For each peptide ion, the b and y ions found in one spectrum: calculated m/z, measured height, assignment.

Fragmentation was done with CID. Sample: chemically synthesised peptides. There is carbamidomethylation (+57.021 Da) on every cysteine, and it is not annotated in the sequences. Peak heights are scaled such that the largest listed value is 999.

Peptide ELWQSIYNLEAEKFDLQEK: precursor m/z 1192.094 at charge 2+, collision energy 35
[404.214:28] y3
[429.213:22] b3
[517.298:295] y4
[554.288:11] y9 2+
[557.272:29] b4
[632.325:203] y5
[644.304:47] b5
[675.351:16] y11 2+
[732.372:16] y12 2+
[757.388:66] b6
[779.393:287] y6
[813.904:21] y13 2+
[870.446:44] y14 2+
[876.436:11] b14 2+
[907.488:430] y7
[913.962:199] y15 2+
[920.451:65] b7
[933.949:37] b15 2+
[977.991:122] y16 2+
[990.491:39] b16 2+
[1034.494:57] b8
[1036.531:251] y8
[1054.520:28] b17 2+
[1071.031:530] y17 2+
[1107.568:641] y9
[1119.042:84] b18 2+
[1127.573:165] y18 2+
[1147.578:184] b9
[1236.611:459] y10
[1276.621:83] b10
[1347.658:32] b11
[1349.695:344] y11
[1463.738:561] y12
[1476.701:56] b12
[1604.796:24] b13
[1626.801:999] y13
[1739.885:163] y14
[1751.864:89] b14
[1826.917:296] y15
[1866.891:272] b15
[1954.976:15] y16
[1979.975:99] b16

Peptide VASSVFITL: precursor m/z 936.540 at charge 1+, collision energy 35
[345.177:17] b4
[346.234:6] y3
[444.245:89] b5
[493.302:185] y4
[591.314:202] b6
[592.370:22] y5
[679.403:59] y6
[704.398:999] b7
[766.435:473] y7
[805.445:550] b8
[837.472:35] y8

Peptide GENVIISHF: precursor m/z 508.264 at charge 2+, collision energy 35
[166.086:167] y1
[187.071:62] b2
[301.114:102] b3
[303.145:308] y2
[358.211:3] y6 2+
[390.177:434] y3
[400.183:739] b4
[415.232:110] y7 2+
[425.725:253] b8 2+
[503.261:140] y4
[513.267:16] b5
[616.345:999] y5
[626.351:286] b6
[713.383:96] b7
[715.414:102] y6
[829.457:182] y7
[850.442:495] b8

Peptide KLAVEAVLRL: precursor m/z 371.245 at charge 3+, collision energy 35
[132.102:49] y1
[157.115:3] b3 2+
[201.147:75] y3 2+
[206.650:6] b4 2+
[242.186:14] b2
[250.681:291] y4 2+
[271.171:153] b5 2+
[286.200:344] y5 2+
[288.203:126] y2
[306.689:192] b6 2+
[313.223:21] b3
[350.721:28] y6 2+
[356.224:452] b7 2+
[400.255:7] y7 2+
[401.287:999] y3
[412.292:221] b4
[435.774:4] y8 2+
[490.816:323] b9 2+
[492.316:36] y9 2+
[500.355:277] y4
[541.334:295] b5
[571.393:190] y5
[612.372:469] b6
[700.435:2] y6
[711.440:44] b7

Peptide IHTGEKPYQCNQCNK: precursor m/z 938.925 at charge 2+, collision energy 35
[352.198:57] b3
[409.219:11] b4
[421.186:52] y3
[476.192:7] y7 2+
[538.262:139] b5
[549.245:16] y4
[607.785:1] b10 2+
[663.288:77] y5
[666.357:222] b6
[670.298:45] y10 2+
[728.836:29] b12 2+
[734.819:8] y11 2+
[763.330:44] y12 2+
[763.410:44] b7
[808.851:28] b13 2+
[813.854:514] y13 2+
[823.319:136] y6
[865.872:133] b14 2+
[882.383:212] y14 2+
[926.473:74] b8
[951.377:40] y7
[1054.532:133] b9
[1114.440:27] y8
[1211.493:999] y9
[1214.562:71] b10
[1328.605:61] b11
[1339.588:190] y10
[1456.664:95] b12
[1468.631:29] y11
[1525.652:171] y12
[1616.694:32] b13
[1626.700:140] y13
[1730.737:3] b14

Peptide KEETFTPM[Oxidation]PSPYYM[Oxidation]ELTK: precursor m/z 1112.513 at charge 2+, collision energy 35
[361.245:28] y3
[387.187:47] b3
[488.235:56] b4
[490.287:42] y4
[539.250:7] b9 2+
[574.271:22] y9 2+
[582.766:6] b10 2+
[622.797:7] y10 2+
[631.292:9] b11 2+
[635.304:197] b5
[637.323:51] y5
[696.315:9] y11 2+
[712.824:18] b12 2+
[736.351:598] b6
[744.841:69] y12 2+
[794.355:8] b13 2+
[795.365:36] y13 2+
[800.386:85] y6
[833.404:37] b7
[919.423:17] y15 2+
[932.394:26] b15 2+
[963.449:47] y7
[980.439:257] b8
[983.944:15] y16 2+
[988.936:39] b16 2+
[1060.502:245] y8
[1077.492:29] b9
[1147.534:58] y9
[1164.524:108] b10
[1244.587:530] y10
[1261.577:18] b11
[1391.622:46] y11
[1424.640:741] b12
[1488.675:999] y12
[1587.704:51] b13
[1589.723:295] y13
[1734.739:18] b14
[1736.791:62] y14
[1837.839:35] y15
[1863.782:28] b15
[1966.881:11] y16
[1976.866:24] b16

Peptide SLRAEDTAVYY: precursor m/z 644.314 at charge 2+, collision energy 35
[182.081:8] y1
[201.123:5] b2
[279.156:5] b5 2+
[345.145:508] y2
[357.224:12] b3
[387.193:9] b7 2+
[422.712:20] b8 2+
[428.262:13] b4
[444.213:42] y3
[472.246:137] b9 2+
[515.250:11] y4
[544.256:44] y9 2+
[553.777:999] b10 2+
[557.304:34] b5
[616.298:91] y5
[672.331:25] b6
[731.325:11] y6
[773.379:24] b7
[844.416:96] b8
[860.367:3] y7
[931.404:9] y8
[943.484:954] b9
[1087.505:10] y9
[1106.548:122] b10
[1200.589:1] y10

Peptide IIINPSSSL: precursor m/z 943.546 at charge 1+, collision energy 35
[306.166:12] y3
[340.259:10] b3
[393.198:16] y4
[454.302:137] b4
[490.251:999] y5
[551.355:39] b5
[604.294:494] y6
[638.387:82] b6
[717.378:189] y7
[725.419:187] b7
[812.451:237] b8
[830.462:10] y8

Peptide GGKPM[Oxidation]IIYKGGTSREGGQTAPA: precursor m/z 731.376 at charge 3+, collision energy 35
[243.145:3] b3
[244.120:1] b5 2+
[258.145:5] y3
[300.662:1] b6 2+
[340.198:1] b4
[357.204:1] b7 2+
[359.193:1] y4
[438.736:1] b8 2+
[443.723:1] y9 2+
[487.233:2] b5
[487.239:2] y10 2+
[487.251:2] y5
[502.784:2] b9 2+
[531.294:4] b10 2+
[544.273:1] y6
[559.805:2] b11 2+
[566.273:2] y12 2+
[594.784:2] y13 2+
[600.317:6] b6
[601.294:4] y7
[610.329:2] b12 2+
[653.845:5] b13 2+
[658.831:5] y14 2+
[713.401:12] b7
[740.363:1] y15 2+
[796.417:10] b15 2+
[796.905:10] y16 2+
[824.927:4] b16 2+
[853.438:9] b17 2+
[853.447:9] y17 2+
[876.465:11] b8
[886.438:2] y9
[917.467:30] b18 2+
[926.965:5] y18 2+
[967.991:52] b19 2+
[973.470:6] y10
[975.491:103] y19 2+
[1003.510:999] b20 2+
[1004.560:152] b9
[1039.539:1] y20 2+
[1061.581:2] b10
[1074.517:1] y11
[1118.603:1] b11
[1131.539:4] y12
[1188.560:6] y13
[1219.650:1] b12
[1306.682:1] b13
[1316.655:1] y14
[1462.783:1] b14
[1479.719:1] y15
[1591.826:1] b15
[1592.803:1] y16

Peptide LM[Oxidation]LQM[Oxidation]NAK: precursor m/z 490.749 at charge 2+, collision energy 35
[147.113:10] y1
[218.150:13] y2
[261.127:270] b2
[304.147:1] y5 2+
[332.193:40] y3
[360.689:25] y6 2+
[374.211:90] b3
[434.207:199] y7 2+
[479.228:106] y4
[502.269:20] b4
[607.287:219] y5
[649.305:21] b5
[720.371:999] y6
[763.348:16] b6
[834.385:47] b7
[867.406:38] y7

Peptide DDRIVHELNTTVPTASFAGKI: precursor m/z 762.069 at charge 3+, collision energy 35
[231.061:37] b2
[260.197:21] y2
[268.166:14] y5 2+
[300.161:19] b5 2+
[317.218:34] y3
[347.200:5] y7 2+
[368.690:66] b6 2+
[387.162:26] b3
[388.255:42] y4
[397.724:43] y8 2+
[433.212:99] b7 2+
[446.250:128] y9 2+
[489.754:164] b8 2+
[500.246:92] b4
[535.324:65] y5
[546.308:159] y11 2+
[546.775:159] b9 2+
[597.299:311] b10 2+
[599.315:104] b5
[622.356:101] y6
[653.854:128] y13 2+
[693.393:72] y7
[697.357:634] b12 2+
[710.396:97] y14 2+
[736.374:181] b6
[745.884:527] b13 2+
[794.441:63] y8
[796.407:81] b14 2+
[831.926:76] b15 2+
[843.446:78] y16 2+
[865.416:125] b7
[875.442:74] b16 2+
[891.493:999] y9
[949.523:94] y18 2+
[978.500:88] b8
[984.495:178] b18 2+
[990.562:177] y10
[1013.005:58] b19 2+
[1027.573:51] y19 2+
[1077.053:129] b20 2+
[1085.087:21] y20 2+
[1091.609:83] y11
[1092.543:41] b9
[1192.657:48] y12
[1193.591:25] b10
[1294.639:20] b11
[1306.700:56] y13
[1393.707:49] b12
[1419.784:10] y14

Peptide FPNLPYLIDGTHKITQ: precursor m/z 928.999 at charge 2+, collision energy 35
[359.171:90] b3
[361.208:11] y3
[450.233:1] y8 2+
[472.255:253] b4
[489.303:78] y4
[506.775:2] y9 2+
[563.317:5] y10 2+
[569.308:28] b5
[626.362:82] y5
[684.851:43] b12 2+
[693.375:131] y12 2+
[727.410:22] y6
[732.372:116] b6
[748.898:281] b13 2+
[749.917:122] y13 2+
[784.431:457] y7
[805.440:780] b14 2+
[806.938:198] y14 2+
[845.456:122] b7
[855.964:664] b15 2+
[899.458:351] y8
[958.540:172] b8
[1012.542:176] y9
[1073.567:440] b9
[1125.626:107] y10
[1130.588:11] b10
[1231.636:31] b11
[1288.690:60] y11
[1368.695:152] b12
[1385.742:999] y12
[1496.790:66] b13
[1498.826:69] y13
[1609.874:41] b14
[1612.869:75] y14
[1709.922:2] y15
[1710.921:10] b15